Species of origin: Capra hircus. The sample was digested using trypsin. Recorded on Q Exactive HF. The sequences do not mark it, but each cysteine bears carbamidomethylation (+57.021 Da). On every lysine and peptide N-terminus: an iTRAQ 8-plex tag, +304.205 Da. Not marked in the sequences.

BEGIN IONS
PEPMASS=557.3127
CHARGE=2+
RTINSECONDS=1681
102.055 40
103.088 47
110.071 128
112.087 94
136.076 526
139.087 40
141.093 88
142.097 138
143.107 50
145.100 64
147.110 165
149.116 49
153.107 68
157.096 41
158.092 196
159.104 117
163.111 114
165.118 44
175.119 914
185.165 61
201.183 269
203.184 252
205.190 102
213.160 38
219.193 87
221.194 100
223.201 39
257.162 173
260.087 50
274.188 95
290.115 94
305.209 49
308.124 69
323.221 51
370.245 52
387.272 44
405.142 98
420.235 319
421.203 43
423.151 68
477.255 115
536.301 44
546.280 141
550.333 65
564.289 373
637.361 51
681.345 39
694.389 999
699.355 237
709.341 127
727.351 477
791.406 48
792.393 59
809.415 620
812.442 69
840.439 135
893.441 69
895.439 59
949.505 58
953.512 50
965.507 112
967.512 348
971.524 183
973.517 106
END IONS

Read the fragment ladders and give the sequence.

Precursor (2+) at m/z 557.3127: neutral mass 1112.611 Da.

Reading from the C-terminal end, the y series starts at water plus a proton (19.018):
y1 175.119: +156.101 = R
y2 274.188: +99.069 = V
y3 387.272: +113.084 = L/I
y4 550.333: +163.061 = Y
y5 637.361: +87.028 = S
y6 694.389: +57.028 = G
Gap between the last y ion and the whole peptide (MH+): 419.23 = D with the terminal +304.21

b ladder from the N-terminus, baseline proton = 1.007:
b1 420.235: +419.228 = D with the terminal +304.21
b2 477.255: +57.020 = G
b3 564.289: +87.034 = S
b4 727.351: +163.062 = Y
b5 840.439: +113.088 = L/I
The last b ion falls 255.17 short of MH+ minus water, which corresponds to possibly R + V

matched_peptide = DGSYIVR; calculated_mass = 1112.613 Da. The ladders do not distinguish L from I.

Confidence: high
What each peak is:
R-NH3 immonium: 112.09
Y immonium: 136.08
y_1-NH3: 158.09
y_1: 175.12
int IV-CO: 185.17
int IV: 213.16
y_2-NH3: 257.16
y_2: 274.19
int GSY-H2O: 290.12
cleaved tag: 305.21
int GSY: 308.12
y_3-NH3: 370.25
y_3: 387.27
b_1: 420.24
b_2: 477.26
a_3: 536.30
b_3-H2O: 546.28
y_4: 550.33
b_3: 564.29
y_5: 637.36
y_6: 694.39
a_4: 699.36
b_4-H2O: 709.34
b_4: 727.35
a_5: 812.44
b_5: 840.44